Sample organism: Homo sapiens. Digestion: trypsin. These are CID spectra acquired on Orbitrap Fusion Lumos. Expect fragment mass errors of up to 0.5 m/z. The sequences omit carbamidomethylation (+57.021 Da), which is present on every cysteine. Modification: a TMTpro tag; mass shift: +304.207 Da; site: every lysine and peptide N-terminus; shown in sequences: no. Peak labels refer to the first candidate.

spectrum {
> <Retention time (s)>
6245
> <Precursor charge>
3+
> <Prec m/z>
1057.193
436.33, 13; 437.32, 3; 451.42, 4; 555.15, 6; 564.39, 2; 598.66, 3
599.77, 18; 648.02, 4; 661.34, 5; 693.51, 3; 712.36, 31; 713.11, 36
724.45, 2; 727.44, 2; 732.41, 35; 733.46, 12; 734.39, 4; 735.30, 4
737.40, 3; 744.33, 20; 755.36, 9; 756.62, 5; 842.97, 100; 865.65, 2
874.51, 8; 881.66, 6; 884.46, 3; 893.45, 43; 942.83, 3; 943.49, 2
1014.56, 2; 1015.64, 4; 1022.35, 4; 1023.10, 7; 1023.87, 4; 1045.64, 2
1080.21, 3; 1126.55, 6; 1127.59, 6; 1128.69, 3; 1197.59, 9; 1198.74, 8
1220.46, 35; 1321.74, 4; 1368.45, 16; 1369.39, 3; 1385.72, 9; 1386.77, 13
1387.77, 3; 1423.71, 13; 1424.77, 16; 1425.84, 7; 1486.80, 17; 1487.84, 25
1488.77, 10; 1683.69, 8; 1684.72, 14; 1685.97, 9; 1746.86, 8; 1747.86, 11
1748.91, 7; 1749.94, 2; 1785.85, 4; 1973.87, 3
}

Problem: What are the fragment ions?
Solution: 451.42 y1 +K, 724.45 y3 +SW, 884.46 y4 +C, 1197.59 y7 +PSE, 599.77 y7++, 1423.71 y9 +PE, 712.36 y9++, 1683.69 y11 +PY, 1022.35 y14++ +CVT, 436.33 b1 +M, 661.34 b3 +PQ, 732.41 b4 +A, 1126.55 b8, 1385.72 b10 +CV, 1486.80 b11 +T, 744.33 b11++, 1746.86 b13 +PY, 437.32 b1 iso1, 733.46 b4 iso1, 1198.74 y7 iso1

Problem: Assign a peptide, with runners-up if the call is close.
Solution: MPQAPPSLCVTPYPEPSECSWK (very strong)

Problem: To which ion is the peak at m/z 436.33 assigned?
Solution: The ion b1 gives the peak at m/z 436.33; it corresponds to the first residue (M), charge 1+.

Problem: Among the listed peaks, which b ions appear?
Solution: b1, b3, b4, b8, b10, b11 and b13.